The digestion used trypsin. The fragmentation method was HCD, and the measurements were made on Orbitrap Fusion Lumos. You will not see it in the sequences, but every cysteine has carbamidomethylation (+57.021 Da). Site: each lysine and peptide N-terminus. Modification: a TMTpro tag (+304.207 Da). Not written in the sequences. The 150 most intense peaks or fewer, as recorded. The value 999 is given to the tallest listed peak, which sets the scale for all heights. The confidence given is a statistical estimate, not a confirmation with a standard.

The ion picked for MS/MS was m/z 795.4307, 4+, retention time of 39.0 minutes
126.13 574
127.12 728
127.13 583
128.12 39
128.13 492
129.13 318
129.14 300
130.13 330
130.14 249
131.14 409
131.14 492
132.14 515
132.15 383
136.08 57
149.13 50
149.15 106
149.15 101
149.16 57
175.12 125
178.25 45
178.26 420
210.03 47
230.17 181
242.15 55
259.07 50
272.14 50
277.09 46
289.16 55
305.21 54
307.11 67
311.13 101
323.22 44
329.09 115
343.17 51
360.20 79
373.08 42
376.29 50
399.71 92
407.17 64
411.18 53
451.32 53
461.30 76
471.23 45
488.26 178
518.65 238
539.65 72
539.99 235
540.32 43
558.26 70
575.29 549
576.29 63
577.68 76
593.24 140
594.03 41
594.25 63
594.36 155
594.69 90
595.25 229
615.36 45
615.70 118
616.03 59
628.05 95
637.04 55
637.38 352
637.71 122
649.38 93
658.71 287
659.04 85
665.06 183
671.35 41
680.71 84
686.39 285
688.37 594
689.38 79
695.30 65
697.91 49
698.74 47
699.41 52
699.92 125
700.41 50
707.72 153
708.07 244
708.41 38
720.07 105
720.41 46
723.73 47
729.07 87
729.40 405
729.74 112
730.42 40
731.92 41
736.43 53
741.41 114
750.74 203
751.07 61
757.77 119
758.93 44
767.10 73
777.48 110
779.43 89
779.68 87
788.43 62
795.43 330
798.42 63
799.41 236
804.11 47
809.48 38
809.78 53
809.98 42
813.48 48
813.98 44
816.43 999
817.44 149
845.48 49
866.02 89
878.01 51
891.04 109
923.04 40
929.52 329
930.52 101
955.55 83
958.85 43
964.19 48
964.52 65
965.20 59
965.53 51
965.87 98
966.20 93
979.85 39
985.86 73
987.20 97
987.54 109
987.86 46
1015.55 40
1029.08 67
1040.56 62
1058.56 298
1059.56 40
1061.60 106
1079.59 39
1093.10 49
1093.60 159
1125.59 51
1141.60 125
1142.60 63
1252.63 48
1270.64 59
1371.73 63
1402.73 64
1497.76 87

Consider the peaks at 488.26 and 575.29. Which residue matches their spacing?
Here the gap is 87.03, a match for serine (S) with its residue mass of 87.03.

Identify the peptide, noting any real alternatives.
1. KKM(+15.99)EGDLNEM(+15.99)EIQLSQANR, firm

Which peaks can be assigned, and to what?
[(175.12, "y1+"), (289.16, "y2+"), (360.20, "y3+"), (488.26, "y4+"), (575.29, "y5+"), (688.37, "y6+"), (816.43, "y7+"), (929.52, "y8+"), (1058.56, "y9+"), (809.48, "b6++"), (539.99, "b6+++"), (866.02, "b7++"), (577.68, "b7+++"), (923.04, "b8++"), (615.70, "b8+++"), (658.71, "b9+++"), (707.72, "b10+++"), (750.74, "b11+++"), (788.43, "b12+++"), (964.19, "b17+++"), (272.14, "y2-NH3+"), (343.17, "y3-NH3+"), (471.23, "y4-NH3+"), (558.26, "y5-NH3+"), (671.35, "y6-NH3+"), (798.42, "y7-H2O+"), (799.41, "y7-NH3+"), (399.71, "y7-H2O++"), (1141.60, "y10-CH4SO+"), (1270.64, "y11-CH4SO+"), (1497.76, "y13-CH4SO+"), (779.43, "precursor-CH4SO++++"), (795.43, "precursor++++"), (242.15, "int. IQ"), (259.07, "int. M(+15.99)E-H2O"), (277.09, "int. M(+15.99)E"), (305.21, "whole tag"), (126.13, "tag reporter"), (127.12, "tag reporter"), (127.13, "tag reporter"), (128.12, "tag reporter"), (128.13, "tag reporter"), (129.13, "tag reporter"), (129.14, "tag reporter"), (130.13, "tag reporter"), (130.14, "tag reporter"), (131.14, "tag reporter"), (131.14, "tag reporter"), (132.14, "tag reporter"), (132.15, "tag reporter"), (540.32, "b6+++ isotope"), (576.29, "y5+ isotope"), (616.03, "b8+++ isotope"), (659.04, "b9+++ isotope"), (689.38, "y6+ isotope"), (751.07, "b11+++ isotope"), (779.68, "precursor-CH4SO++++ isotope"), (809.98, "b6++ isotope"), (817.44, "y7+ isotope"), (930.52, "y8+ isotope"), (964.52, "b17+++ isotope"), (1059.56, "y9+ isotope"), (1142.60, "y10-CH4SO+ isotope")]

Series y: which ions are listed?
y1, y2, y3, y4, y5, y6, y7, y8 and y9.